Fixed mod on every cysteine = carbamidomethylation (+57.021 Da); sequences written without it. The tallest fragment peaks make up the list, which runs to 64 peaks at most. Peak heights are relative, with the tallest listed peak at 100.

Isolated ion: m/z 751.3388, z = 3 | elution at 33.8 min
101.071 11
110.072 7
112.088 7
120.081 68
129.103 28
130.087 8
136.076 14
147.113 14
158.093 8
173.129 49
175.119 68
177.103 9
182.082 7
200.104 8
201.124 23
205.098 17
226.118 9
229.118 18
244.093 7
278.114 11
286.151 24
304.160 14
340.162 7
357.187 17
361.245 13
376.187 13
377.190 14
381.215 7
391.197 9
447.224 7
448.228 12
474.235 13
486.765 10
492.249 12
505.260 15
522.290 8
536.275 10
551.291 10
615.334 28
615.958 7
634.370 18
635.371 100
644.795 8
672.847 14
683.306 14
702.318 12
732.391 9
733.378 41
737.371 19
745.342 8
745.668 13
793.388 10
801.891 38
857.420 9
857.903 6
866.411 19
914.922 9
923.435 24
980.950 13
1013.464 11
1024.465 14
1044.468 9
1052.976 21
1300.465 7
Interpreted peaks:
m/z 175.119: y1 +R
m/z 304.160: y2 +E
m/z 486.765: y8(2+)
m/z 551.291: y9(2+) +E
m/z 615.334: y10(2+) +K
m/z 672.847: y11(2+) +D
m/z 737.371: y12(2+) +E
m/z 801.891: y13(2+) +E
m/z 866.411: y14(2+) +E
m/z 923.435: y15(2+) +N
m/z 980.950: y16(2+) +D
m/z 1024.465: y17(2+) +S
m/z 1052.976: y18(2+) +G
m/z 702.318: y18(3+)
m/z 205.098: b2 +FG
m/z 158.093: y1-17
m/z 286.151: y2-18
m/z 857.903: y14-17(2+)
m/z 914.922: y15-17(2+)
m/z 1044.468: y18-17(2+)
m/z 177.103: a2
m/z 745.342: prec-18(3+)
m/z 745.668: prec-17(3+)
m/z 200.104: internal AQ
m/z 244.093: internal NE
m/z 101.071: immonium Q
m/z 112.088: immonium R-17
m/z 120.081: immonium F
Proposed peptide: FGSDNEEEDKEAAQLREER [99%]
PTMs: none
Molecular formula: C91H142N28O39
Error: -1.9 ppm
Intensity explained: 47%
From protein: Elongation factor 1-delta (EEF1D, P29692)
Location: 160-178
Neutral mass: 2250.995 Da
Order not shown by the fragments: A12-E17

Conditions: Material from Homo sapiens was analysed. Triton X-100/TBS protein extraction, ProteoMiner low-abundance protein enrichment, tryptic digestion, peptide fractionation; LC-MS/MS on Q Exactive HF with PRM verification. Recorded for this sample: material: liver tissue; method: LC-MS/MS, Q Exactive HF. Fragmented using HCD.